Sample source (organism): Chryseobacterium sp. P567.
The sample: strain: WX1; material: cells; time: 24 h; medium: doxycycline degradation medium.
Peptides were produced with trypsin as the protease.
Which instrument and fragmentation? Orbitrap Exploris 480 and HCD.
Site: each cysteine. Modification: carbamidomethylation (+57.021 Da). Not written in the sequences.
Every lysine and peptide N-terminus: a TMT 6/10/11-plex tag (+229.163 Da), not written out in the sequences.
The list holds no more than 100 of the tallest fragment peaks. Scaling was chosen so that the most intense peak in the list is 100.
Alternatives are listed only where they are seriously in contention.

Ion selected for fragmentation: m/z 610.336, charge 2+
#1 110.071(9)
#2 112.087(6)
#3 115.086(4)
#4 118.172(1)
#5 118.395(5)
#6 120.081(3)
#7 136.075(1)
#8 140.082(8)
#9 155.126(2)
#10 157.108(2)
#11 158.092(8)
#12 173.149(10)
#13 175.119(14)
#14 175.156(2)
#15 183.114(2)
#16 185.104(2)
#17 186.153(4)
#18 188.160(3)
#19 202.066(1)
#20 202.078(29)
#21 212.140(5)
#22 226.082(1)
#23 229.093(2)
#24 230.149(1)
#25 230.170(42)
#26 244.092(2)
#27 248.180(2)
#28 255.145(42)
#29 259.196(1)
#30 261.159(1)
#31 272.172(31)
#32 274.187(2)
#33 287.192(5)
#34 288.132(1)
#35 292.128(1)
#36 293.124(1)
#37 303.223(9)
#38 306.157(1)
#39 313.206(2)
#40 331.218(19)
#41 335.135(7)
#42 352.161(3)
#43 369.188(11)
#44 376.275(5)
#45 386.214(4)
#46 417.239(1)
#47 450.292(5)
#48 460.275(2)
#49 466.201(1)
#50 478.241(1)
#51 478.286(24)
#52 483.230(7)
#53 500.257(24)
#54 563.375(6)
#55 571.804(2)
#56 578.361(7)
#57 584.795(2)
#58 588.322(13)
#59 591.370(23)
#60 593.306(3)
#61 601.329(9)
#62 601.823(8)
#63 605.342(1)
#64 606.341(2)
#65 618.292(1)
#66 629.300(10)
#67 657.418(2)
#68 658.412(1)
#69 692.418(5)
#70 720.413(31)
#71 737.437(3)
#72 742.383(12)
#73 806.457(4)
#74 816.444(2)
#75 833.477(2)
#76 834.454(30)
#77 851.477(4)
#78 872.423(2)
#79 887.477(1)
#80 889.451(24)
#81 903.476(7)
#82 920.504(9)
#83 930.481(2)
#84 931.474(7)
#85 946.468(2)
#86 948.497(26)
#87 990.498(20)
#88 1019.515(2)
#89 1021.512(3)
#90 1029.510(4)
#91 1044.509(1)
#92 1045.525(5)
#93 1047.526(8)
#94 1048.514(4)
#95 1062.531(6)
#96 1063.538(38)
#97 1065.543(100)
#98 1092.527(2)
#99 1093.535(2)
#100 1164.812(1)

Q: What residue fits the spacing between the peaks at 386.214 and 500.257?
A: The spacing of 114.043 matches asparagine (N), whose residue mass is 114.043.

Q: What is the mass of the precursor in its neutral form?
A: A neutral mass of 1218.657 Da follows from (m/z − 1.00728) × 2.

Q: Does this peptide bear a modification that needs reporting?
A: No modification to report.

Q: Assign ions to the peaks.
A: y1 +R = 175.119, y2 +P = 272.172, y3 +N = 386.214, y4 +N = 500.257, y5 +E = 629.300, y6 +I = 742.383, y7 +F = 889.451, b1 +T = 331.218, b2 +F = 478.286, b3 +I = 591.370, b4 +E = 720.413, b5 +N = 834.454, b6 +N = 948.497, y1-H2O = 157.108, y1-NH3 = 158.092, y2-NH3 = 255.145, y3-NH3 = 369.188, y4-NH3 = 483.230, y7-NH3 = 872.423, b2-H2O = 460.275, b5-H2O = 816.444, b6-H2O = 930.481, b6-NH3 = 931.474, a1 = 303.223, a2 = 450.292, a3 = 563.375, a4 = 692.418, a5 = 806.457, a6 = 920.504, prec-H2O(2+) = 601.329, prec-NH3(2+) = 601.823, int. EN-H2O = 226.082, int. NN = 229.093, int. EN = 244.092, int. FI = 261.159, R-NH3 immonium = 112.087, F immonium = 120.081, intact tag = 230.170

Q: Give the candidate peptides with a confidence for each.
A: TFIENNPR, 99%